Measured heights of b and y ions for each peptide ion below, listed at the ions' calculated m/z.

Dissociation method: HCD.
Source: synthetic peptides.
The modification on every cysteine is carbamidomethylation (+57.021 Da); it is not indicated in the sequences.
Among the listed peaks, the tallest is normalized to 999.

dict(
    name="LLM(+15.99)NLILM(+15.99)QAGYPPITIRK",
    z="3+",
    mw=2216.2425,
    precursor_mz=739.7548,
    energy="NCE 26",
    peak_list=[(147.113, 33, "y1"), (227.175, 228, "b2"), (303.214, 25, "y2"), (364.245, 32, "y6++"), (374.211, 90, "b3"), (412.771, 733, "y7++"), (488.254, 105, "b4"), (494.303, 41, "y8++"), (517.346, 68, "y4"), (522.814, 30, "y9++"), (558.332, 58, "y10++"), (601.338, 222, "b5"), (622.362, 22, "y11++"), (630.430, 17, "y5"), (695.879, 154, "y12++"), (714.422, 204, "b6"), (727.482, 201, "y6"), (752.421, 311, "y13++"), (808.963, 443, "y14++"), (824.535, 999, "y7"), (827.506, 82, "b7"), (865.505, 141, "y15++"), (922.527, 379, "y16++"), (974.541, 58, "b8"), (987.599, 42, "y8"), (996.044, 582, "y17++"), (1044.620, 279, "y9"), (1052.587, 65, "y18++"), (1102.600, 38, "b9"), (1115.657, 79, "y10"), (1173.637, 29, "b10"), (1230.658, 108, "b11"), (1243.716, 61, "y11"), (1390.751, 21, "y12"), (1393.722, 61, "b12"), (1503.835, 21, "y13"), (1616.919, 16, "y14")]
)

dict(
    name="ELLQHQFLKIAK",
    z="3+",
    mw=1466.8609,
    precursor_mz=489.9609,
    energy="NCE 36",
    peak_list=[(147.113, 630, "y1"), (218.150, 999, "y2"), (243.134, 190, "b2"), (331.234, 468, "y3"), (424.274, 28, "y7++"), (459.329, 413, "y4"), (492.803, 711, "y8++"), (556.832, 39, "y9++"), (572.413, 260, "y5"), (613.374, 243, "y10++"), (621.336, 35, "b5"), (719.481, 437, "y6"), (847.540, 287, "y7"), (984.599, 261, "y8")]
)

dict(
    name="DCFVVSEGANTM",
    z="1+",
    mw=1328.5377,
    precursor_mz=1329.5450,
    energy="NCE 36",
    peak_list=[(251.106, 34, "y2"), (276.065, 548, "b2"), (365.149, 34, "y3"), (423.133, 999, "b3"), (493.208, 22, "y5"), (522.202, 534, "b4"), (622.250, 20, "y6"), (708.302, 21, "b6"), (709.282, 25, "y7"), (808.351, 6, "y8"), (894.366, 17, "b8")]
)

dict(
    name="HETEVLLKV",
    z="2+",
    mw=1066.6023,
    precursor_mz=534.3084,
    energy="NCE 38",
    peak_list=[(118.086, 27, "y1"), (246.181, 523, "y2"), (249.103, 152, "b4++"), (267.109, 736, "b2"), (359.265, 61, "y3"), (368.156, 150, "b3"), (472.349, 23, "y4"), (475.769, 10, "b8++"), (497.199, 544, "b4"), (571.418, 12, "y5"), (596.267, 999, "b5"), (709.352, 591, "b6"), (801.508, 18, "y7"), (822.436, 82, "b7"), (930.551, 21, "y8")]
)

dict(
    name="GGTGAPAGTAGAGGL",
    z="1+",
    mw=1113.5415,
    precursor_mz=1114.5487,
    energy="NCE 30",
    peak_list=[(216.098, 7, "b3"), (246.145, 24, "y3"), (273.119, 8, "b4"), (317.182, 30, "y4"), (344.156, 56, "b5"), (374.203, 58, "y5"), (441.209, 35, "b6"), (445.241, 89, "y6"), (512.246, 63, "b7"), (546.288, 52, "y7"), (569.268, 43, "b8"), (603.310, 133, "y8"), (670.315, 69, "b9"), (674.347, 24, "y9"), (741.353, 78, "b10"), (771.400, 999, "y10"), (798.374, 44, "b11"), (842.437, 52, "y11"), (869.411, 65, "b12"), (899.458, 20, "y12"), (926.433, 23, "b13"), (983.454, 16, "b14")]
)

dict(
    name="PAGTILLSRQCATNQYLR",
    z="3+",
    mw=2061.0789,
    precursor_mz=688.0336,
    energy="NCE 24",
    peak_list=[(169.097, 287, "b2"), (175.119, 44, "y1"), (226.119, 93, "b3"), (327.166, 162, "b4"), (440.250, 116, "b5"), (455.279, 21, "b9++"), (519.309, 25, "b10++"), (553.334, 84, "b6"), (577.275, 14, "y9++"), (579.325, 20, "y4"), (599.324, 27, "b11++"), (634.843, 58, "b12++"), (655.325, 58, "y10++"), (666.419, 20, "b7"), (685.366, 26, "b13++"), (693.368, 27, "y5"), (698.841, 285, "y11++"), (742.388, 17, "b14++"), (755.383, 385, "y12++"), (794.416, 50, "y6"), (806.417, 15, "b15++"), (811.925, 655, "y13++"), (865.453, 27, "y7"), (868.467, 320, "y14++"), (918.991, 120, "y15++"), (947.502, 999, "y16++"), (983.020, 501, "y17++"), (1153.542, 15, "y9")]
)

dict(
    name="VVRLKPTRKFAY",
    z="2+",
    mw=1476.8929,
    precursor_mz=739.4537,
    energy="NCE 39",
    peak_list=[(182.081, 171, "y1"), (199.144, 497, "b2"), (253.118, 104, "y2"), (355.245, 645, "b3"), (397.766, 17, "b7++"), (441.745, 17, "y7++"), (468.329, 94, "b4"), (475.817, 289, "b8++"), (505.793, 47, "y8++"), (528.282, 117, "y4"), (539.864, 294, "b9++"), (562.335, 17, "y9++"), (596.424, 421, "b5"), (613.398, 68, "b10++"), (640.385, 318, "y10++"), (648.917, 98, "b11++"), (684.383, 150, "y5"), (689.919, 52, "y11++"), (785.430, 41, "y6"), (794.525, 68, "b7"), (882.483, 999, "y7"), (950.626, 243, "b8"), (1010.578, 355, "y8"), (1123.662, 396, "y9")]
)

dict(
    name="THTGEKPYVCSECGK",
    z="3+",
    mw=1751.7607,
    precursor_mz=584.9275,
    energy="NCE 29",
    peak_list=[(147.113, 73, "y1"), (204.134, 104, "y2"), (239.114, 999, "b2"), (340.162, 131, "b3"), (364.165, 149, "y3"), (370.639, 21, "y6++"), (376.190, 19, "b7++"), (397.183, 13, "b4"), (420.173, 13, "y7++"), (457.722, 39, "b8++"), (493.208, 18, "y4"), (507.256, 54, "b9++"), (526.226, 60, "b5"), (550.231, 196, "y9++"), (580.240, 148, "y5"), (587.271, 18, "b10++"), (614.278, 84, "y10++"), (630.788, 9, "b11++"), (654.321, 55, "b6"), (678.800, 12, "y11++"), (695.309, 29, "b12++"), (707.310, 217, "y12++"), (740.270, 329, "y6"), (757.834, 870, "y13++"), (803.835, 14, "b14++"), (826.364, 17, "y14++"), (839.339, 166, "y7"), (914.437, 8, "b8"), (1002.402, 76, "y8"), (1013.505, 11, "b9"), (1099.455, 319, "y9"), (1227.550, 6, "y10")]
)

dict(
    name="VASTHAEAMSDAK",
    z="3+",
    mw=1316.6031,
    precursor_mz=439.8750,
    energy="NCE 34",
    peak_list=[(147.113, 738, "y1"), (171.113, 337, "b2"), (218.150, 999, "y2"), (258.145, 62, "b3"), (333.177, 105, "y3"), (420.209, 222, "y4"), (480.216, 862, "y9++"), (530.740, 126, "y10++"), (551.249, 218, "y5"), (574.256, 227, "y11++"), (609.775, 504, "y12++"), (622.286, 202, "y6"), (751.329, 352, "y7"), (822.366, 709, "y8"), (959.425, 151, "y9")]
)

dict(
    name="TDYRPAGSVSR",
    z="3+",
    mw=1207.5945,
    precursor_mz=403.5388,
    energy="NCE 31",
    peak_list=[(175.119, 51, "y1"), (217.082, 62, "b2"), (262.151, 49, "y2"), (268.627, 11, "b4++"), (317.153, 7, "b5++"), (337.185, 46, "y7++"), (361.219, 22, "y3"), (415.236, 70, "y8++"), (448.251, 25, "y4"), (496.767, 999, "y9++"), (505.273, 60, "y5"), (536.246, 17, "b4"), (554.281, 484, "y10++"), (576.310, 31, "y6"), (673.363, 174, "y7"), (761.358, 6, "b7")]
)

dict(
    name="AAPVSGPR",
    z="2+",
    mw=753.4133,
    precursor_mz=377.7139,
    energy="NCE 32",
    peak_list=[(143.081, 92, "b2"), (175.119, 127, "y1"), (272.172, 10, "y2"), (306.677, 303, "y6++"), (329.193, 46, "y3"), (416.225, 999, "y4"), (515.294, 470, "y5"), (612.346, 361, "y6")]
)

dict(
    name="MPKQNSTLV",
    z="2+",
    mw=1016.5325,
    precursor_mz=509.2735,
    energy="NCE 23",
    peak_list=[(118.086, 266, "y1"), (229.101, 91, "b2"), (231.170, 530, "y2"), (357.195, 59, "b3"), (394.192, 266, "b7++"), (443.753, 520, "y8++"), (450.734, 999, "b8++"), (485.254, 108, "b4"), (599.297, 90, "b5"), (686.329, 186, "b6"), (787.377, 831, "b7"), (789.446, 160, "y7"), (886.499, 652, "y8"), (900.461, 517, "b8")]
)

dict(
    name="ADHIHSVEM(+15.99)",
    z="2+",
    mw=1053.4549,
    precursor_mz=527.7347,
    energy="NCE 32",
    peak_list=[(166.053, 999, "y1"), (187.071, 30, "b2"), (287.640, 44, "b5++"), (295.096, 228, "y2"), (324.130, 392, "b3"), (331.156, 135, "b6++"), (366.173, 35, "y6++"), (380.690, 98, "b7++"), (434.703, 76, "y7++"), (437.214, 197, "b4"), (445.212, 152, "b8++"), (492.216, 40, "y8++"), (574.273, 202, "b5"), (618.255, 79, "y5"), (661.305, 277, "b6"), (731.339, 43, "y6"), (760.374, 96, "b7"), (868.398, 26, "y7"), (889.416, 157, "b8")]
)

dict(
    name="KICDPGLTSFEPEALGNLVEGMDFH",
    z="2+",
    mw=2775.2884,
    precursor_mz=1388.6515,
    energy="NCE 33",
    peak_list=[(156.077, 535, "y1"), (242.186, 47, "b2"), (303.145, 396, "y2"), (402.217, 98, "b3"), (418.172, 205, "y3"), (517.244, 999, "b4"), (549.213, 66, "y4"), (606.234, 353, "y5"), (614.297, 12, "b5"), (671.318, 43, "b6"), (735.277, 281, "y6"), (764.859, 7, "y14++"), (773.366, 16, "b14++"), (784.402, 154, "b7"), (829.380, 11, "y15++"), (829.908, 12, "b15++"), (834.345, 140, "y7"), (858.419, 17, "b16++"), (885.450, 92, "b8"), (915.441, 13, "b17++"), (947.429, 55, "y8"), (971.983, 33, "b18++"), (972.482, 80, "b9"), (1061.472, 33, "y9"), (1114.549, 6, "b21++"), (1118.494, 127, "y10"), (1130.533, 37, "y21++"), (1231.578, 64, "y11"), (1248.593, 134, "b11"), (1302.615, 32, "y12"), (1345.646, 5, "b12"), (1474.688, 5, "b13"), (1528.710, 20, "y14")]
)